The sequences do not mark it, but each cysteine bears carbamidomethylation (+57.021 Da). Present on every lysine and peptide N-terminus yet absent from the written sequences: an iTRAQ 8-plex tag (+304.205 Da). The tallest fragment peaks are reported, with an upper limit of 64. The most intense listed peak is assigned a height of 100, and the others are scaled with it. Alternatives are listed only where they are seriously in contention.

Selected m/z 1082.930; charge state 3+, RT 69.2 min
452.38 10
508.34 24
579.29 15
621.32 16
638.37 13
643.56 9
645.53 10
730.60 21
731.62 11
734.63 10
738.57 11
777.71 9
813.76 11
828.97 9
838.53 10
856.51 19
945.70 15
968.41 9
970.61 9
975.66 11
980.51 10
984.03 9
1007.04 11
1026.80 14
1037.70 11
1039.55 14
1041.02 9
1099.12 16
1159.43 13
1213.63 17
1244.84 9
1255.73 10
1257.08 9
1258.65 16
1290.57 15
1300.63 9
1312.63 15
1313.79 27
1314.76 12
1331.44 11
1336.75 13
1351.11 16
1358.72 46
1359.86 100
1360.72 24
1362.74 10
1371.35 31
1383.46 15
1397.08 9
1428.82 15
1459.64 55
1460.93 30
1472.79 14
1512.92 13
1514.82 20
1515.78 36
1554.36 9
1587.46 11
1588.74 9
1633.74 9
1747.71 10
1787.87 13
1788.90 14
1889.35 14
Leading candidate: YVW[Dioxidation]AATAGGVFQSITPAEIDVIIGK, 0.35
Measured neutral mass: 3245.768 Da
Labelled peaks:
508.34 y2
621.32 y3
734.63 y4
1358.72 y10
968.41 y15 2+
856.51 b4
1213.63 b9
1312.63 b10
1257.08 b21 2+
1313.79 b22 2+
828.97 b13-H2O 2+
730.60 y11 2+ or b11 2+
1459.64 b11 or y11
1787.87 b14 or y14

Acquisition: Organism: Rattus rattus. Experimental condition: material: INS-1E insulinoma cells; strain: INS-1E. The protease here was trypsin. These are CID spectra acquired on LTQ Orbitrap Velos. Fragments were measured at unit resolution, so match them within 0.5 m/z.